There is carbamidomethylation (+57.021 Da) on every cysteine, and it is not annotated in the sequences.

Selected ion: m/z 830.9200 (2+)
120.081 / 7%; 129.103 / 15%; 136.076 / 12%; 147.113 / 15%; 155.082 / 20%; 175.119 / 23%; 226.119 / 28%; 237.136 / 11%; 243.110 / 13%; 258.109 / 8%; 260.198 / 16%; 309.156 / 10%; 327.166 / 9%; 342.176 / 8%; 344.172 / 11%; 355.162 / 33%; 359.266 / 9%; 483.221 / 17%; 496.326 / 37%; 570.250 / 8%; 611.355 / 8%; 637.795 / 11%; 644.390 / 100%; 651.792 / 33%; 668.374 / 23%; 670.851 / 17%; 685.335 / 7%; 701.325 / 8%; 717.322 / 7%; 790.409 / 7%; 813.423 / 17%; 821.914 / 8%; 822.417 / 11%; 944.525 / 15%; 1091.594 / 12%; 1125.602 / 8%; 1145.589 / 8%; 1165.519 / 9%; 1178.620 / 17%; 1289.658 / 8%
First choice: PGAEQSFLYGN[Deamidated]HVLK (prob. 99%)
Monoisotopic mass: 1659.8257 Da
Precursor error: -0.1 ppm
Matched intensity: 63%
Taxon: Homo sapiens
Interpreted peaks:
mz,ion
147.11,y1
260.20,y2
359.27,y3
496.33,y4
611.36,y5
668.37,y6
944.53,y8
1091.59,y9
1178.62,y10
155.08,b2
226.12,b3
355.16,b4
483.22,b5
570.25,b6
717.32,b7
1165.52,b11
651.79,b12 2+
701.33,b13 2+
129.10,y1-H2O
1289.66,y11-NH3
327.17,a4
821.91,precursor-H2O 2+
822.42,precursor-NH3 2+
237.14,int(HV)
258.11,int(EQ)
120.08,F immonium
136.08,Y immonium

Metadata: The sample comes from Homo sapiens. The sample: run type: fraction series; strain: HEK293; material: cells; dose: 250 µg peptide; fraction: 04. Enzymatic digestion was performed using trypsin. The fragmentation method was HCD.